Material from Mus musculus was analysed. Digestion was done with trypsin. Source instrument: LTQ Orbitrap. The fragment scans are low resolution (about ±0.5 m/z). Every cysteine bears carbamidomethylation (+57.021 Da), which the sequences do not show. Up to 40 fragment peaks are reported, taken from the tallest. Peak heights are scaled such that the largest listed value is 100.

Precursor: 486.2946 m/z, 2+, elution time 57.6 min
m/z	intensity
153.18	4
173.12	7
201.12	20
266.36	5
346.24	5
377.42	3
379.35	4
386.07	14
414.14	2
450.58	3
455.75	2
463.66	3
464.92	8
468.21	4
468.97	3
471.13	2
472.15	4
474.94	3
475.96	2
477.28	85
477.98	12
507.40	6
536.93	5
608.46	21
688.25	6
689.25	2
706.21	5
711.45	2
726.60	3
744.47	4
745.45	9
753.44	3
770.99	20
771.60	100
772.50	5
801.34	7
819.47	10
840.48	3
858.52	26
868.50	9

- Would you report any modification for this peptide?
  Yes, the peptide is modified: a heavy SILAC label on K8.

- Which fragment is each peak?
    153.18 y1 +K[+6.0201]
  266.36 y2 +L
  379.35 y3 +L
  507.40 y4 +Q
  608.46 y5 +T
  771.60 y6 +Y
  386.07 y6(2+)
  858.52 y7 +S
  201.12 b2 +LS
  819.47 b7
  753.44 y6-H2O
  840.48 y7-H2O
  346.24 b3-H2O
  173.12 a2
  477.28 precursor-H2O(2+)
  772.50 y6+i

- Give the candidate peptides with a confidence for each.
  LSYTQLLK[+6.0201]
Posterior probability: 0.99

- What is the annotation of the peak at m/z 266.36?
  m/z 266.36 is identified as y2, representing the last 2 residues (LK), charge 1+.